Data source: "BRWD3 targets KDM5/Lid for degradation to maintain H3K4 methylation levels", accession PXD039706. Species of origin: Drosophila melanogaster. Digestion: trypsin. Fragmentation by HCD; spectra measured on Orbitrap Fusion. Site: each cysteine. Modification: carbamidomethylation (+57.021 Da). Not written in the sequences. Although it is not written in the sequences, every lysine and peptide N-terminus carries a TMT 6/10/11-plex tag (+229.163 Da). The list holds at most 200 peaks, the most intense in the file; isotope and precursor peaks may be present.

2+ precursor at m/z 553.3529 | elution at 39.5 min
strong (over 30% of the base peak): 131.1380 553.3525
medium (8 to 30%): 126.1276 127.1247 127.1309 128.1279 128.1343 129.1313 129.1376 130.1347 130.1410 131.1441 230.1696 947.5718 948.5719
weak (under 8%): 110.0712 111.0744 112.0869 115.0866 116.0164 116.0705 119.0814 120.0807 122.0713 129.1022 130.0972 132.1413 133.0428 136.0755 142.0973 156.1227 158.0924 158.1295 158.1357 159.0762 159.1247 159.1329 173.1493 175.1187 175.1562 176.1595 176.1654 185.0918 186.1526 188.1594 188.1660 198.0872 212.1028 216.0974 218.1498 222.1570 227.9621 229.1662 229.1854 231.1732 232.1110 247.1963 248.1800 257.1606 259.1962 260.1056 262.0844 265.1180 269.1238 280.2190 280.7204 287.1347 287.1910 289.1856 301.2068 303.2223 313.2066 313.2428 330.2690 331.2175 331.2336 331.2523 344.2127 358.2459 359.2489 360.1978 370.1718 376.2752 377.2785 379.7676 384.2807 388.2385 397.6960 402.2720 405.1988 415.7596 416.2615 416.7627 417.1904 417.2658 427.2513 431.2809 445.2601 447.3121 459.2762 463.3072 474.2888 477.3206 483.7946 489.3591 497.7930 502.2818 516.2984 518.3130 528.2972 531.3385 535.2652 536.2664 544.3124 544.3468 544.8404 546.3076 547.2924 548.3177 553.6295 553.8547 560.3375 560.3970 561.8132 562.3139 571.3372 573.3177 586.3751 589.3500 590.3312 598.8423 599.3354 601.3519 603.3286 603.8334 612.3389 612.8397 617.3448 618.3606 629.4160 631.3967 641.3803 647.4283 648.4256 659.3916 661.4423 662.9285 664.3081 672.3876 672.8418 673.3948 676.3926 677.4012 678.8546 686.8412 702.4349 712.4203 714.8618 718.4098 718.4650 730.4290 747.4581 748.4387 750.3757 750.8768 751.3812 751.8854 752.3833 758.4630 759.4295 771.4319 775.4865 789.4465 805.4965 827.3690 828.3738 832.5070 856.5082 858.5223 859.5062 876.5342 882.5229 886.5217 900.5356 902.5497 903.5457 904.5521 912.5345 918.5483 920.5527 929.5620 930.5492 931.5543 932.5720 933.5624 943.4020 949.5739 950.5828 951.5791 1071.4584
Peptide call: TGASAIK
Confidence: 99%
Molecular formula: C43[13C]8H90N10[15N]2O14
Theoretical neutral mass: 1104.6909 Da
Bond coverage: 6 of 6
Precursor neutral mass: 1104.691 Da
Residues whose order the peaks leave open: none
Peak labels: [(126.1276, "reporter ion"), (127.1247, "reporter ion"), (127.1309, "reporter ion"), (128.1279, "reporter ion"), (128.1343, "reporter ion"), (129.1313, "reporter ion"), (129.1376, "reporter ion"), (130.1347, "reporter ion"), (130.1410, "reporter ion"), (131.1380, "reporter ion"), (131.1441, "reporter ion"), (132.1413, "reporter ion 13C"), (198.0872, "int(GAS-H2O)"), (216.0974, "int(GAS)"), (230.1696, "intact tag"), (231.1732, "intact tag 13C"), (287.1347, "int(GASA)"), (303.2223, "a1"), (331.2175, "b1"), (359.2489, "y1-NH3"), (376.2752, "y1"), (377.2785, "y1 13C"), (388.2385, "b2"), (431.2809, "a3"), (459.2762, "b3"), (489.3591, "y2"), (518.3130, "a4"), (528.2972, "b4-H2O"), (544.3468, "parent-H2O(2+)"), (544.8404, "parent-NH3(2+)"), (546.3076, "b4"), (553.3525, "parent(2+)"), (553.8547, "parent(2+) 13C"), (560.3970, "y3"), (589.3500, "a5"), (599.3354, "b5-H2O"), (617.3448, "b5"), (629.4160, "y4-H2O"), (647.4283, "y4"), (648.4256, "y4 13C"), (702.4349, "a6"), (712.4203, "b6-H2O"), (718.4650, "y5"), (730.4290, "b6"), (758.4630, "y6-NH3"), (775.4865, "y6")]